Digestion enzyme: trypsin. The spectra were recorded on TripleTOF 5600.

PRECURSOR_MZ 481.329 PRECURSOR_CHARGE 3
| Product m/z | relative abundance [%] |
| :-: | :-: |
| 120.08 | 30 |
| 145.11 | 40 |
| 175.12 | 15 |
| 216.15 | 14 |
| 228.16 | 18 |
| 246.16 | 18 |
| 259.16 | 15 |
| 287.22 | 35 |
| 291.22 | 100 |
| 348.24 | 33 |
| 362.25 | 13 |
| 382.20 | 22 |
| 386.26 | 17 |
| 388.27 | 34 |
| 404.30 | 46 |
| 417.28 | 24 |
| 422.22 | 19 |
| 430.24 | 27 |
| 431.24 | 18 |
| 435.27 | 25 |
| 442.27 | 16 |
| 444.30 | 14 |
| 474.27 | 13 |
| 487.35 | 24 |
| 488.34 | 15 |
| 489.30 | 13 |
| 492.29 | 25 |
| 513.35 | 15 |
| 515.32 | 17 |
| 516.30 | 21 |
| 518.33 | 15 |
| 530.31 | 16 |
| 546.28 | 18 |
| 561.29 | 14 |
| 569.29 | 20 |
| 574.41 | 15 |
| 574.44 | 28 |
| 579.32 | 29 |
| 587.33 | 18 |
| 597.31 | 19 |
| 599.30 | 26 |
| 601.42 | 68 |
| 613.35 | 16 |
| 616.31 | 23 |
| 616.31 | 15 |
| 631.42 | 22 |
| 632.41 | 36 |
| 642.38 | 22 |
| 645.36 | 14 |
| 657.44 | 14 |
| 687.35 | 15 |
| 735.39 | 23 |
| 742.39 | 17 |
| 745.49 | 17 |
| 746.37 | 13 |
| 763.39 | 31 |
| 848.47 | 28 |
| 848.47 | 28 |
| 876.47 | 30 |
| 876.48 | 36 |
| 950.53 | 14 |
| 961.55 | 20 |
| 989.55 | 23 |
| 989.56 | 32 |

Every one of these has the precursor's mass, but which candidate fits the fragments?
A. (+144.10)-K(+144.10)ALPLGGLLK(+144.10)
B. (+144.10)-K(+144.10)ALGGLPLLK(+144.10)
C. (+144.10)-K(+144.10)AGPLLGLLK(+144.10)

Answer: A

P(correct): 99%
Fragment annotation: y(1)+ = 291.22; y(2)+ = 404.30; y(4)+ = 574.41; y(5)+ = 631.42; y(9)++ = 513.35; b(2)+ = 488.34; b(3)+ = 601.42; intact tag = 145.11